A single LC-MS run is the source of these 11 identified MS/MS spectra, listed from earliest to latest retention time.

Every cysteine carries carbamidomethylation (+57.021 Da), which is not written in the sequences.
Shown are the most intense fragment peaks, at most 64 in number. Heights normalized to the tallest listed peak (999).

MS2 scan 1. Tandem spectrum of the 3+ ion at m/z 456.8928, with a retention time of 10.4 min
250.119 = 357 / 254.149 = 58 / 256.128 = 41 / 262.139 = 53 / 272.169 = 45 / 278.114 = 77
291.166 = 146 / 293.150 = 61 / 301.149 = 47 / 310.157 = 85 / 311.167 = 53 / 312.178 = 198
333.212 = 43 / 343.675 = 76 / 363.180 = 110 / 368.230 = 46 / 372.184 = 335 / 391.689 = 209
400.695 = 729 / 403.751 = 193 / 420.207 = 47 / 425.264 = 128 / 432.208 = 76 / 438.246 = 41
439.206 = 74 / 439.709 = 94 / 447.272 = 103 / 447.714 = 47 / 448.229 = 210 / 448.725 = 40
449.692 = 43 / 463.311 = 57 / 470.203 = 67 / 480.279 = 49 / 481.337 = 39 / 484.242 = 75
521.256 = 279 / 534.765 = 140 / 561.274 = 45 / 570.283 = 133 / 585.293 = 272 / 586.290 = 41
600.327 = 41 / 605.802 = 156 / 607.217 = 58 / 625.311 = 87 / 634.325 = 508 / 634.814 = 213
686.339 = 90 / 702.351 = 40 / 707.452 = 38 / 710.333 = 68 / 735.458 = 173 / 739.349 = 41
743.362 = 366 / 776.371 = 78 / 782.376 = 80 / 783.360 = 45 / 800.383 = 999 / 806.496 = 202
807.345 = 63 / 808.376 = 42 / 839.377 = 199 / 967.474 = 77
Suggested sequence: TGAATKEDDFVSK (90%)
Taxon: Myxococcus xanthus; Measured neutral mass: 1367.657 Da
Fragment annotation: 301.149 -> b4; 333.212 -> y3; 480.279 -> y4; 484.242 -> y8^2+; 534.765 -> y9^2+; 561.274 -> y10-H2O^2+; 570.283 -> y10^2+; 605.802 -> y11^2+; 625.311 -> y12-H2O^2+; 710.333 -> y6; 839.377 -> y7; 967.474 -> y8
Further peaks fit a co-eluting peptide: LGGTCLHR (2+), giving 312.178 -> y2; 425.264 -> y3; 585.293 -> y4; 686.339 -> y5; 743.362 -> y6; 800.383 -> y7

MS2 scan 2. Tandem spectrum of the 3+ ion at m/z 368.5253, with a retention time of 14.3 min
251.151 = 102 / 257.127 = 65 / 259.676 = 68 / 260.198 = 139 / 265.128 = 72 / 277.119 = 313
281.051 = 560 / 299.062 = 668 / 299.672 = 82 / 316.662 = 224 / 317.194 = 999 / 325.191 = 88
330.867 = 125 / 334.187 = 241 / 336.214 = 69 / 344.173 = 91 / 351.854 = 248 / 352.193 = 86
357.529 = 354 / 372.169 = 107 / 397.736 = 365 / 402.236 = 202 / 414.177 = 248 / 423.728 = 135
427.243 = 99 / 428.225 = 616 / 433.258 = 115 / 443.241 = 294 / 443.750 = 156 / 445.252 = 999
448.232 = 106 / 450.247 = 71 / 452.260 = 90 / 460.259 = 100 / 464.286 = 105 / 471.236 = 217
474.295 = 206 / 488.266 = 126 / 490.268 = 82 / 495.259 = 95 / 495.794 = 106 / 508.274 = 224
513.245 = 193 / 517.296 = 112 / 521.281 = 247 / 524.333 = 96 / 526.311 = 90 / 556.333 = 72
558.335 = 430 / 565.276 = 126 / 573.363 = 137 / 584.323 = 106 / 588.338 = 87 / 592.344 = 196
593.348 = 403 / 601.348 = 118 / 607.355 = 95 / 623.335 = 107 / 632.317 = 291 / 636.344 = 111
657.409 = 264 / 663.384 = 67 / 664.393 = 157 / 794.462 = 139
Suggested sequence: AWTIHQGYK (90%)
Taxon: Myxococcus xanthus; Measured neutral mass: 1102.554 Da
Fragment annotation: 316.662 -> y5^2+; 423.728 -> y7^2+; 495.259 -> y4; 632.317 -> y5
Further peaks fit a co-eluting peptide: NPVHVLQAAR (3+), giving 317.194 -> y3; 445.252 -> y4; 448.232 -> b4; 558.335 -> y5; 657.409 -> y6; 794.462 -> y7

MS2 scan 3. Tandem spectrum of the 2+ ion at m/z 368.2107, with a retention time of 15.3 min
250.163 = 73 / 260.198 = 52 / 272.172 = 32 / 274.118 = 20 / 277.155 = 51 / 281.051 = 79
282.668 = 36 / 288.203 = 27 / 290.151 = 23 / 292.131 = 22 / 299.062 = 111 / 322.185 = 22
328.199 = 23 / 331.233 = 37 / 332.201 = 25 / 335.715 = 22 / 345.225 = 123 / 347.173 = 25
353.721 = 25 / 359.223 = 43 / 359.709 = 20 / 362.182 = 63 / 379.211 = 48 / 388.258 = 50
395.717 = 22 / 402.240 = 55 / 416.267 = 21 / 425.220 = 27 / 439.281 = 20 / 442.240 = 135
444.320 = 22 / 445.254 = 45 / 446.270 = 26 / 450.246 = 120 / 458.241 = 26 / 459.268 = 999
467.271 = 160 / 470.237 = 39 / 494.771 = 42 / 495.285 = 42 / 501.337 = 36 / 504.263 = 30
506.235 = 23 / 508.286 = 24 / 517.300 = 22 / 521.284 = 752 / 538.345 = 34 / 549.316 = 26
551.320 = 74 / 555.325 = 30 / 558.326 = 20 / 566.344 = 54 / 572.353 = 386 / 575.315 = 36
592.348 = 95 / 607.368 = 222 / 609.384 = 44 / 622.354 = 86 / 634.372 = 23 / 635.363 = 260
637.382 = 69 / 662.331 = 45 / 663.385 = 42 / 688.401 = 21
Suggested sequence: TIAAFGR (95%)
Measured neutral mass: 734.407 Da
Fragment annotation: 362.182 -> y3-NH3; 379.211 -> y3; 450.246 -> y4; 504.263 -> y5-NH3; 521.284 -> y5; 634.372 -> y6

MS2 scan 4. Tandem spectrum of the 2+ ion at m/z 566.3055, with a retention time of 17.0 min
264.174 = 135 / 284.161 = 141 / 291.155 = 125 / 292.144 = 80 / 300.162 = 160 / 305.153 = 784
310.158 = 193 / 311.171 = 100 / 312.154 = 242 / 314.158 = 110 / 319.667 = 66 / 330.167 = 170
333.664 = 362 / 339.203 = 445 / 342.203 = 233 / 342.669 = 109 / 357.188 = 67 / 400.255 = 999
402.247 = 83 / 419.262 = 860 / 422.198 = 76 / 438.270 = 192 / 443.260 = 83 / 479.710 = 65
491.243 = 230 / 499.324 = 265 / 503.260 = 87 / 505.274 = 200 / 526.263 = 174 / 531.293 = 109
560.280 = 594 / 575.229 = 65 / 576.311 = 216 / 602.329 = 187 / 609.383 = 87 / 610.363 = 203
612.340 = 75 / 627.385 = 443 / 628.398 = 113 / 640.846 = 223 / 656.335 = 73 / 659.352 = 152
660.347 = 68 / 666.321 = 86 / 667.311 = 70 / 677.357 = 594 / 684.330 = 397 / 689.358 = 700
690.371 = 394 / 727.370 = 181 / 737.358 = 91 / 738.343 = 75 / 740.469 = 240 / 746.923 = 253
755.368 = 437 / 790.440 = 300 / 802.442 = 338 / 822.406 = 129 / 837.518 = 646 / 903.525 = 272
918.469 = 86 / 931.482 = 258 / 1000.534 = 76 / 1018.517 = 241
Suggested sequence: LSELSAENLR (99%)
Taxon: Myxococcus xanthus; Measured neutral mass: 1130.596 Da
Fragment annotation: 312.154 -> b3-H2O; 330.167 -> b3; 402.247 -> y3; 531.293 -> y4; 602.329 -> y5; 689.358 -> y6; 802.442 -> y7; 931.482 -> y8; 1018.517 -> y9
Further peaks fit a co-eluting peptide: VELLTAGTTAR (2+), giving 342.203 -> b3; 505.274 -> y5; 576.311 -> y6; 677.357 -> y7; 790.440 -> y8; 903.525 -> y9

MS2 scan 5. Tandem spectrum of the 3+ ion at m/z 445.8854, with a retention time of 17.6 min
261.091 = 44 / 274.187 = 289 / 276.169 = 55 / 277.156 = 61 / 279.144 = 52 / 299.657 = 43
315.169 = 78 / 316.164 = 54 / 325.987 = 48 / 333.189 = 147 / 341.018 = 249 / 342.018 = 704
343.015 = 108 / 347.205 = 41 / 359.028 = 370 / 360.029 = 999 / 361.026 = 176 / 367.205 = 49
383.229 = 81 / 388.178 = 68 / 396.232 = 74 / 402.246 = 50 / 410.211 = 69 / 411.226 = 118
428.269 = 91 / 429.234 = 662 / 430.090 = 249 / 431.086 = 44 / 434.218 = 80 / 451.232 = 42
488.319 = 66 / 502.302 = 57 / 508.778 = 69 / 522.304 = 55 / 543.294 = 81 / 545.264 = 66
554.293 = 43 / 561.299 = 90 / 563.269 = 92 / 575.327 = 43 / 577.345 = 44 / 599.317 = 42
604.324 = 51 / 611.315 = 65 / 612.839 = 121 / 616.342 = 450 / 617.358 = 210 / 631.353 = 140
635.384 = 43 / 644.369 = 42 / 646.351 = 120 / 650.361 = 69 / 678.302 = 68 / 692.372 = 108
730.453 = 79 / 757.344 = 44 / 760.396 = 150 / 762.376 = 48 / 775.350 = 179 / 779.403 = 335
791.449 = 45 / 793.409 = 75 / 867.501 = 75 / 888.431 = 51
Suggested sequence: DGFKLPDETEGK (90%)
Taxon: Myxococcus xanthus; Measured neutral mass: 1334.634 Da
Fragment annotation: 315.169 -> y3-H2O; 388.178 -> y7^2+; 434.218 -> y4; 543.294 -> b5-H2O; 545.264 -> y5-H2O; 561.299 -> b5; 563.269 -> y5; 678.302 -> y6; 757.344 -> y7-H2O; 775.350 -> y7; 888.431 -> y8

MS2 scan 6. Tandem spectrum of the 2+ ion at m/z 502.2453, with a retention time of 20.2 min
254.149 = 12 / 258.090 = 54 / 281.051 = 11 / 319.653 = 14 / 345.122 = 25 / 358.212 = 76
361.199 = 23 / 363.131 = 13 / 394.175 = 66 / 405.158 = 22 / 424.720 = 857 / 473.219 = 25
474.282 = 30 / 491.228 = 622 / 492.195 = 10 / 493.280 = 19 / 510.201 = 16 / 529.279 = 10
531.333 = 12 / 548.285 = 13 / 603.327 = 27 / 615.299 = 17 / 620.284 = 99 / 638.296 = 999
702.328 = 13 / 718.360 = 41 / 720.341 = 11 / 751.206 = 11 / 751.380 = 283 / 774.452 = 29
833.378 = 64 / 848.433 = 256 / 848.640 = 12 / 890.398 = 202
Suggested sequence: LGDDELWR (90%)
Measured neutral mass: 1002.476 Da
Fragment annotation: 361.199 -> y2; 474.282 -> y3; 603.327 -> y4; 718.360 -> y5; 833.378 -> y6; 890.398 -> y7
Further peaks fit a co-eluting peptide: GVPIFPCSK (2+), giving 254.149 -> b3; 394.175 -> y3; 491.228 -> y4; 638.296 -> y5; 751.380 -> y6; 848.433 -> y7

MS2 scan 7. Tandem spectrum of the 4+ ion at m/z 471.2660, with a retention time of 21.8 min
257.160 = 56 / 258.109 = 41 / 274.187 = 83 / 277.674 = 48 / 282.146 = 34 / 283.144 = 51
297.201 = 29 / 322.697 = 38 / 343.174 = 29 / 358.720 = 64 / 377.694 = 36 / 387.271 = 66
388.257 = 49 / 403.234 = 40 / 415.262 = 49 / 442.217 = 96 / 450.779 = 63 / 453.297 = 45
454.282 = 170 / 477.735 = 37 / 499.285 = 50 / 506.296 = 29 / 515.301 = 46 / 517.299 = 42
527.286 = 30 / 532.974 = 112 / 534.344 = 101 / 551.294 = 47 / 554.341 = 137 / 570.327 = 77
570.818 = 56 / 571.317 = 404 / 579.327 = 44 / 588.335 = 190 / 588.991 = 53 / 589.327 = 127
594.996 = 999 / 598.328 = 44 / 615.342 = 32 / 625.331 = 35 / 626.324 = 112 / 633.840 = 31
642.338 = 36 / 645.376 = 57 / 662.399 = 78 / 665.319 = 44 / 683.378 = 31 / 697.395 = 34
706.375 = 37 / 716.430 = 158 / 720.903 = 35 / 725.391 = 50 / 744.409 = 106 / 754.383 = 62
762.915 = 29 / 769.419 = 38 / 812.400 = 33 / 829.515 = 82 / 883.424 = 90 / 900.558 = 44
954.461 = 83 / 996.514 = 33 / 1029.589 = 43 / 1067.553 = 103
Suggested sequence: VADRPSVQEALKAEGLAK (99%)
Measured neutral mass: 1881.035 Da
Fragment annotation: 258.109 -> internal-QE; 343.174 -> internal-ADR; 358.720 -> y7^2+; 388.257 -> y4; 415.262 -> y8^2+; 450.779 -> y9^2+; 499.285 -> y5-H2O; 506.296 -> y10-H2O^2+; 515.301 -> y10^2+; 517.299 -> y5; 532.974 -> y15^3+; 570.327 -> y6-H2O; 570.818 -> y11-NH3^2+; 571.317 -> y16^3+; 579.327 -> y11^2+; 588.335 -> y6; 594.996 -> y17^3+; 598.328 -> a6; 626.324 -> b6; 683.378 -> b13^2+; 697.395 -> a7; 716.430 -> y7; 720.903 -> y14^2+; 725.391 -> b7; 829.515 -> y8; 900.558 -> y9; 1029.589 -> y10

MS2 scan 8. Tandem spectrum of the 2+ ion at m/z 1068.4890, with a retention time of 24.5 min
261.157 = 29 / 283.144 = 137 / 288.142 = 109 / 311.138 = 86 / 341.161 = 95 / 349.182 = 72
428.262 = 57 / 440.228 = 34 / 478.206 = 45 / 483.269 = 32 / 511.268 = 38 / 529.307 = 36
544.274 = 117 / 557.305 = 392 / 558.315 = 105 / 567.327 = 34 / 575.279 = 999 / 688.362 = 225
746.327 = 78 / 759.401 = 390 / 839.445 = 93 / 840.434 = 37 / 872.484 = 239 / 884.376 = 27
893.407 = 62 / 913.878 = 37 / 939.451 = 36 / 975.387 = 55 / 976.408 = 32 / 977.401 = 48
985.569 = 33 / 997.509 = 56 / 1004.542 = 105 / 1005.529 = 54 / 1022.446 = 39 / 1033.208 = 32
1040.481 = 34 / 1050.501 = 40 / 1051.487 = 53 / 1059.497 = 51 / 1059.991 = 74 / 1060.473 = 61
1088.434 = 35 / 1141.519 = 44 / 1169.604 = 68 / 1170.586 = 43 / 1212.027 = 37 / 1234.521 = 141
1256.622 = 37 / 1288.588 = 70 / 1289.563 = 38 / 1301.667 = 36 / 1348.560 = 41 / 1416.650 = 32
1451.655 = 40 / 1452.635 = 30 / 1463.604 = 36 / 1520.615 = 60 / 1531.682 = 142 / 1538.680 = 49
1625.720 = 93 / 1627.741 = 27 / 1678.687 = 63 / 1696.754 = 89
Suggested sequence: GPWVASSYFSDEGADRYTK (90%)
Taxon: Myxococcus xanthus; Measured neutral mass: 2134.963 Da
Fragment annotation: 341.161 -> b3; 440.228 -> b4; 511.268 -> b5; 567.327 -> y4; 939.451 -> y8; 1059.497 -> p-H2O^2+; 1059.991 -> p-NH3^2+; 1141.519 -> y10; 1288.588 -> y11; 1451.655 -> y12; 1538.680 -> y13; 1625.720 -> y14; 1696.754 -> y15

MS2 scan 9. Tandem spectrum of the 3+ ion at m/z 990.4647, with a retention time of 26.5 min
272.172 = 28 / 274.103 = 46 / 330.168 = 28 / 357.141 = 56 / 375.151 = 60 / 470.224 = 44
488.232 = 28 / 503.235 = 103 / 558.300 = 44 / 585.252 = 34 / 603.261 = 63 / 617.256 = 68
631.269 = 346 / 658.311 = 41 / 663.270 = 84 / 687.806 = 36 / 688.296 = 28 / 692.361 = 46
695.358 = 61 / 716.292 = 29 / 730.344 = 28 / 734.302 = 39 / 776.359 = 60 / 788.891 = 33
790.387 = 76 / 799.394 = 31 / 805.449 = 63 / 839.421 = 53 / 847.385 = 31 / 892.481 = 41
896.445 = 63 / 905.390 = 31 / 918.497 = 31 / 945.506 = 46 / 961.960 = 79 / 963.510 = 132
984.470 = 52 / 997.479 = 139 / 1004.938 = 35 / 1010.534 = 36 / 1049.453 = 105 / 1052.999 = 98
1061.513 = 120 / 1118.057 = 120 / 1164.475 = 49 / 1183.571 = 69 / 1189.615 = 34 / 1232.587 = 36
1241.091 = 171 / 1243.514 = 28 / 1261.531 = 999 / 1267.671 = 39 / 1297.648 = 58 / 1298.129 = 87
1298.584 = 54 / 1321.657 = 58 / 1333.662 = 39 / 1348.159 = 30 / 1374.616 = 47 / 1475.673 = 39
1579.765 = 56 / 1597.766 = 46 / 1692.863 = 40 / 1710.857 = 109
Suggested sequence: SKVYAEVSPPESGYTIPDGSELCPACR (90%)
Taxon: Myxococcus xanthus; Measured neutral mass: 2968.372 Da
Fragment annotation: 330.168 -> internal-SEL; 357.141 -> internal-PDGS; 503.235 -> y4; 631.269 -> y11^2+; 663.270 -> y5; 687.806 -> y12^2+; 776.359 -> y6; 905.390 -> y7; 984.470 -> p-H2O^3+; 1004.938 -> y18^2+; 1049.453 -> y9; 1164.475 -> y10; 1243.514 -> y11-H2O; 1261.531 -> y11; 1374.616 -> y12; 1475.673 -> y13
Further peaks fit a co-eluting peptide: SGETLDMLQAMNTGHDGSLTTLHANTPR (3+), giving 272.172 -> y2; 274.103 -> b3; 375.151 -> b4; 488.232 -> b5; 558.300 -> y5; 603.261 -> b6; 695.358 -> y6; 734.302 -> b7; 847.385 -> b8; 1010.534 -> y9; 1267.671 -> y12

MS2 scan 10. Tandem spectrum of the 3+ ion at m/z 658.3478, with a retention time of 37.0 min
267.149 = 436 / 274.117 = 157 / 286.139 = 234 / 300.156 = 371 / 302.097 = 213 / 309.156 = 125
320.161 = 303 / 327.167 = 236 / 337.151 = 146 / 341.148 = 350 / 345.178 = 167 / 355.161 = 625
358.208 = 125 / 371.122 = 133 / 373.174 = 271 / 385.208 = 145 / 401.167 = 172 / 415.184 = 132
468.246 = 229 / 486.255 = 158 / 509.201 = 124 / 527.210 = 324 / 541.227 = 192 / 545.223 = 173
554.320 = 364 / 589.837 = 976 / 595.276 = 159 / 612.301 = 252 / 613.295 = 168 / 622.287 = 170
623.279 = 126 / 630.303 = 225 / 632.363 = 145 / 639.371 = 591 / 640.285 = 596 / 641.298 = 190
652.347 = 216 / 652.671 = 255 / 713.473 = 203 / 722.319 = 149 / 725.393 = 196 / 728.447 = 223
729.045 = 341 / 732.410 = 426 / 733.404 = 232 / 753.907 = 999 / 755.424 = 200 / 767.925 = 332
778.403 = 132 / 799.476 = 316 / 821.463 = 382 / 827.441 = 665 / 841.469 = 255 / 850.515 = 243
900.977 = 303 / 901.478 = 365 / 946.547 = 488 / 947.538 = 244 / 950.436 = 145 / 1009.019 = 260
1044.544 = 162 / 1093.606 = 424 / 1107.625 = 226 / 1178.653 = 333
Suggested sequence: TAFFGGEGLFFATLRGPGK (99%)
Measured neutral mass: 1972.022 Da
Fragment annotation: 300.156 -> internal-EGL; 320.161 -> b3; 358.208 -> y4; 632.363 -> y12^2+; 652.347 -> p-H2O^3+; 652.671 -> p-NH3^3+; 725.393 -> y14^2+; 728.447 -> y7; 753.907 -> y15^2+; 799.476 -> y8; 827.441 -> y16^2+; 900.977 -> y17^2+; 901.478 -> y17^2+ 13C; 946.547 -> y9; 1093.606 -> y10

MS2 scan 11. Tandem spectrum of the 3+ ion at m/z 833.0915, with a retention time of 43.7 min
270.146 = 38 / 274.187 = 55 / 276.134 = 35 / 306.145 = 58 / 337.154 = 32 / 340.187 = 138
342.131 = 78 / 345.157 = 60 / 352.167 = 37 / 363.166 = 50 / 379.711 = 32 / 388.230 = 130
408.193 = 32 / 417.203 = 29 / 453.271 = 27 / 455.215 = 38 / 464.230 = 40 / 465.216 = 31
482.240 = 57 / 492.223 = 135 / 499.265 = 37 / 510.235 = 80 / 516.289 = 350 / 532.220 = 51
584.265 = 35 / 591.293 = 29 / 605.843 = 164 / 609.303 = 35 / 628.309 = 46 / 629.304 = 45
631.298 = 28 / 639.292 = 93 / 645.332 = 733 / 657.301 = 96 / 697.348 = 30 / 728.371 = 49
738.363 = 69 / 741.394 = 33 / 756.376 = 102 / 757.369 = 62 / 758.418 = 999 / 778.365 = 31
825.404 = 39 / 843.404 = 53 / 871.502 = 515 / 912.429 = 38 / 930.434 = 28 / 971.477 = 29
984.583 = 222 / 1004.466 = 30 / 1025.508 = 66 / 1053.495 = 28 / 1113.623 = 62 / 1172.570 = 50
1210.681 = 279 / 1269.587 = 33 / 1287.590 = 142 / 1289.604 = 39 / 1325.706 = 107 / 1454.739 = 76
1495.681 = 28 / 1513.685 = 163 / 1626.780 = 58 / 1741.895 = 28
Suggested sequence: SFAGFFVSSIEDPELILEQNVR (99%)
Measured neutral mass: 2496.253 Da
Fragment annotation: 274.187 -> y2; 276.134 -> internal-FAG; 306.145 -> b3; 340.187 -> internal-PEL; 342.131 -> internal-EDP; 345.157 -> b4-H2O; 352.167 -> internal-GFF; 363.166 -> b4; 379.711 -> y6^2+; 388.230 -> y3; 453.271 -> internal-PELI; 455.215 -> internal-IEDP; 482.240 -> a5; 492.223 -> b5-H2O; 499.265 -> y4-NH3; 510.235 -> b5; 516.289 -> y4; 605.843 -> y10^2+; 628.309 -> y5-NH3; 629.304 -> a6; 639.292 -> b6-H2O; 645.332 -> y5; 657.301 -> b6; 738.363 -> b7-H2O; 741.394 -> y6-NH3; 756.376 -> b7; 758.418 -> y6; 843.404 -> b8; 871.502 -> y7; 912.429 -> b9-H2O; 930.434 -> b9; 984.583 -> y8; 1025.508 -> b10-H2O; 1113.623 -> y9; 1172.570 -> b11; 1210.681 -> y10; 1269.587 -> b12-H2O; 1287.590 -> b12; 1325.706 -> y11; 1454.739 -> y12; 1495.681 -> b14-H2O; 1513.685 -> b14; 1626.780 -> b15; 1741.895 -> y15

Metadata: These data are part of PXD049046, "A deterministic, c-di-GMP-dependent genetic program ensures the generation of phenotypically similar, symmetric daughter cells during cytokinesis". Derived from Myxococcus xanthus. Experimental condition: material: cells; treatment: biotin 100 µM and cephalexin 35 µg/ml; time: 4 h; medium: 1% CTT liquid medium; extract: streptavidin enrichment of biotinylated proteins, on-bead tryptic digest. The protease here was trypsin. The fragmentation method was HCD, and the measurements were made on Orbitrap Exploris 480.